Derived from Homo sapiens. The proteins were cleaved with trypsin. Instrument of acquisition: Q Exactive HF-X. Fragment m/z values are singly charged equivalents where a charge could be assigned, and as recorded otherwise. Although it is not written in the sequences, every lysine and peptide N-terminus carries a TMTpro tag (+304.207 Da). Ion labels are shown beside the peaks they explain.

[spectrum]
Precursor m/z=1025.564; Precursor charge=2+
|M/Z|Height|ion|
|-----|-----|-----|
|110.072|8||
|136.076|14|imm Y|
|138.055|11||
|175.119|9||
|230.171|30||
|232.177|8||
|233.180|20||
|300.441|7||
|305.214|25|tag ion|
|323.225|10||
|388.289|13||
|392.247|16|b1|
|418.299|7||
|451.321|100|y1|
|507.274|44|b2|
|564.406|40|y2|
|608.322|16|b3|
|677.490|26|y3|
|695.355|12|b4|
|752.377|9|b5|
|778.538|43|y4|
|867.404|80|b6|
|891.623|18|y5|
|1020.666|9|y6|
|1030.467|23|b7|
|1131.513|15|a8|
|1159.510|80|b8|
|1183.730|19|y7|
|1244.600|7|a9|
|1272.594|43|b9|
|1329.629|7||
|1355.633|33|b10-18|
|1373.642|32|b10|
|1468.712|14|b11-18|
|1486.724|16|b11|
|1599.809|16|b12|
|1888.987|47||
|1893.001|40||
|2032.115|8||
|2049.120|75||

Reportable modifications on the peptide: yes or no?
None to report.

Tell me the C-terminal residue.
K = lysine.

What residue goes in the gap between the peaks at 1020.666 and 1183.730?
A difference of 163.064 is observed; it matches tyrosine (Y), residue mass 163.063.

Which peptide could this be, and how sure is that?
{"SDTSGDYEITLLK": "99%"}

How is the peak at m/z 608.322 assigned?
m/z 608.322 is labelled b3, which refers to the first 3 residues (SDT), charge 1+.

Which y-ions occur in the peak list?
y1, y2, y3, y4, y5, y6 and y7.

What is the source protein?
Annexin A3 (ANXA3, P12429), residues 305 to 317.

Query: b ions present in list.
b1, b2, b3, b4, b5, b6, b7, b8, b9, b10, b11 and b12.